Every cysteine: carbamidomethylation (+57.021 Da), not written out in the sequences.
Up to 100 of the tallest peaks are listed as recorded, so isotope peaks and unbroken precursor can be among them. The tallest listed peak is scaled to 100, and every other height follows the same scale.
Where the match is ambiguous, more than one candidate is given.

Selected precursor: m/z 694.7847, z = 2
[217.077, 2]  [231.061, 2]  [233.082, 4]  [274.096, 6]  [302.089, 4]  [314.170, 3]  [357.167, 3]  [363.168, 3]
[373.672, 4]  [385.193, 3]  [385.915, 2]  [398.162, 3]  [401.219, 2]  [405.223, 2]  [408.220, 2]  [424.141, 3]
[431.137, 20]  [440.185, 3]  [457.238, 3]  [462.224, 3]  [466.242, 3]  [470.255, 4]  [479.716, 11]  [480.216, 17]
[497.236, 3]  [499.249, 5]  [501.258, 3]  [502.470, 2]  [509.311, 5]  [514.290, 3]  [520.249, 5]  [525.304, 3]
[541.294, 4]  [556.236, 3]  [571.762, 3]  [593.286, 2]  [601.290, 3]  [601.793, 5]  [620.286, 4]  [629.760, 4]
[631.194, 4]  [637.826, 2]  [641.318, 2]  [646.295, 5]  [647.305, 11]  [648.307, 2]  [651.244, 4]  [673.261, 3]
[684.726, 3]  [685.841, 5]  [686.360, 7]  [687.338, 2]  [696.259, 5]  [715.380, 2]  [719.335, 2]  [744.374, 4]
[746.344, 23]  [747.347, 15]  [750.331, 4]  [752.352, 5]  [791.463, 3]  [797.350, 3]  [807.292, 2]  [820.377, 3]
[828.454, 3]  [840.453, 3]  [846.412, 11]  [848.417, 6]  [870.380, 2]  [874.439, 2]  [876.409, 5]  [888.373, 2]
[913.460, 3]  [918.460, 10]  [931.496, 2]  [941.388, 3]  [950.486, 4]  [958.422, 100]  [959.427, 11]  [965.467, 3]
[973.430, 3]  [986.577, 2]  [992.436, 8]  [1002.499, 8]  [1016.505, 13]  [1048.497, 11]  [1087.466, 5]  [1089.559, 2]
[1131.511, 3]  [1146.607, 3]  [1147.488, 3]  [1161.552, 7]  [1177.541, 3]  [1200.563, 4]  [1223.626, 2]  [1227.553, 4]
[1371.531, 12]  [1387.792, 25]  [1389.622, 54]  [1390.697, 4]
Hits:
1. DDAEPDPEDVMR, high
Molecular formula: C55H85N15O25S; Monoisotopic mass: 1387.5562 Da; Bonds covered: 6 of 11; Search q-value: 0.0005; Protein match: Zn(2)-C6 fungal-type domain-containing protein (PDIGIT_LOCUS5633, A0A9W4UCS4); Species: Periconia digitata
Annotated peaks:
231.061: b2
274.096: a3
373.672: y6²⁺
405.223: y3
431.137: b4
479.716: y8²⁺
520.249: y4
746.344: y6
747.347: y6 13C
941.388: y8-NH3
958.422: y8
959.427: y8 13C
1087.466: y9

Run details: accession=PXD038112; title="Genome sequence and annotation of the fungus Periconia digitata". The sample comes from Periconia digitata. Recorded for this sample: strain: Y3 (CNCM I-4278); material: mycelium. The peptides result from digestion with trypsin. Data acquired on timsTOF Pro.